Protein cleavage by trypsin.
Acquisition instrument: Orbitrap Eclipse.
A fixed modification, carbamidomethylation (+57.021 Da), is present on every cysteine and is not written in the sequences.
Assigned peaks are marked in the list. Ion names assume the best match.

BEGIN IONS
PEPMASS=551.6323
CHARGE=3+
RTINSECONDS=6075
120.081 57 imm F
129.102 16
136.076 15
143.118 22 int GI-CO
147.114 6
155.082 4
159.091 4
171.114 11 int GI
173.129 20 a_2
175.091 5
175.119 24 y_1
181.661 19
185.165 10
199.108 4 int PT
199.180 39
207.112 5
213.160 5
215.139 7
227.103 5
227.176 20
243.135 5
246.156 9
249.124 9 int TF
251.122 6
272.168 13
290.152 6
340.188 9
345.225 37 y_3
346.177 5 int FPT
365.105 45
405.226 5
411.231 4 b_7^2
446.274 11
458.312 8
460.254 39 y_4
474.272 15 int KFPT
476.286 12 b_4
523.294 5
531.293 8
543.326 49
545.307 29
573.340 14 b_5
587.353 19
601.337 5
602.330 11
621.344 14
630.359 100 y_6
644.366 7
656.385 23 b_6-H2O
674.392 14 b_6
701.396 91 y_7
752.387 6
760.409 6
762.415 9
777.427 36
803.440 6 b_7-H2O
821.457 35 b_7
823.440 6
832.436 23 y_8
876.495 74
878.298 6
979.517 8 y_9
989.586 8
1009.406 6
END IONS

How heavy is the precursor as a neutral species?
1651.875 Da, the result of (m/z minus 1.00728) times 3.

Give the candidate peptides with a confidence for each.
#1 SIKFPTFMAGIDAVR (0.99)

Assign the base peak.
m/z 630.359 represents y_6, namely the last 6 residues (GIDAVR), charge 1+.